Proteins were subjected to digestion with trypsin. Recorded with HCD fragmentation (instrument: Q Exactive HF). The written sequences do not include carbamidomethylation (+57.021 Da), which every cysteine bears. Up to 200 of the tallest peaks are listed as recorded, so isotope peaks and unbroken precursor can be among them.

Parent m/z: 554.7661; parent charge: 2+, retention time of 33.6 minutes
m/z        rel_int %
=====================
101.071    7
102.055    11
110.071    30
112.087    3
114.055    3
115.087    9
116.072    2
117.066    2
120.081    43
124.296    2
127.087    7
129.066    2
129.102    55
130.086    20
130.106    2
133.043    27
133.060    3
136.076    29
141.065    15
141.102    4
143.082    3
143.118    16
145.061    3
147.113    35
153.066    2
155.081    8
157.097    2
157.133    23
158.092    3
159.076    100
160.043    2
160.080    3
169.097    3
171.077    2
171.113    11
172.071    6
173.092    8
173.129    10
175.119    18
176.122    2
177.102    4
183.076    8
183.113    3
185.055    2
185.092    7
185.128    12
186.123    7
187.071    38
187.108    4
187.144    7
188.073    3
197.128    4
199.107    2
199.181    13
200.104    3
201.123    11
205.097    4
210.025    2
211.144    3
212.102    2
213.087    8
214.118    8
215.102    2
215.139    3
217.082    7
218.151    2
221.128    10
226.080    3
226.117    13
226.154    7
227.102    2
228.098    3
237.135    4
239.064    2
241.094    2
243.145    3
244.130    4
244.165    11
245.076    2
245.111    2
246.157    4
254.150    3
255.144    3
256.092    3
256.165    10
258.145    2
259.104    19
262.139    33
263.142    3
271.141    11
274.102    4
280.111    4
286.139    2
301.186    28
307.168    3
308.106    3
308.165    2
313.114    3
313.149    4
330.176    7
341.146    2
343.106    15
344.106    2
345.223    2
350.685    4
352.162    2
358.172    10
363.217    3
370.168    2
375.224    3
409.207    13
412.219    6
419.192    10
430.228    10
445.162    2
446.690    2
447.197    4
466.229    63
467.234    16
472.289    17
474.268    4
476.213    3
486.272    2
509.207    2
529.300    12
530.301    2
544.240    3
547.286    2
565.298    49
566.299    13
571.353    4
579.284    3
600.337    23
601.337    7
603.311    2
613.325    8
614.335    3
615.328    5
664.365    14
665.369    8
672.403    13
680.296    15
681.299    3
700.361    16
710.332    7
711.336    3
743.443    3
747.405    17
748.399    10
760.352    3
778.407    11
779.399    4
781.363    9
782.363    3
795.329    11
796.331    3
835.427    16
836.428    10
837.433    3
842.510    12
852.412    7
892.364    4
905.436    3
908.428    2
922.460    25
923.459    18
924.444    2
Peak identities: 147.113 y1, 262.139 y2, 409.207 y3, 466.229 y4, 565.298 y5, 664.365 y6, 778.407 y7, 835.427 y8, 922.460 y9, 187.071 b2, 274.102 b3, 445.162 b5, 544.240 b6, 129.102 y1-H2O, 130.086 y1-NH3, 244.130 y2-H2O, 245.111 y2-NH3, 547.286 y5-H2O, 905.436 y9-NH3, 256.092 b3-H2O, 313.114 b4-H2O, 159.076 a2, 241.094 SGN-H2O internal, 256.165 VVG internal, 259.104 SGN internal, 271.141 GNV internal, 358.172 SGNV internal, 419.192 VGFD internal, 120.081 immonium F, 130.106 y1-H2O isotope, 160.080 a2 isotope, 188.073 b2 isotope, 263.142 y2 isotope, 467.234 y4 isotope, 566.299 y5 isotope, 665.369 y6 isotope, 836.428 y8 isotope, 837.433 y8 2nd isotope, 923.459 y9 isotope
Match: DASGNVVGFDK, very strong
Molecular formula: C47H73N13O18
Calculated mass: 1107.5197 Da
Mass error: -1.8 ppm
Backbone bonds with an ion: 9 of 10
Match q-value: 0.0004
Residues the ladder does not order: D1-A2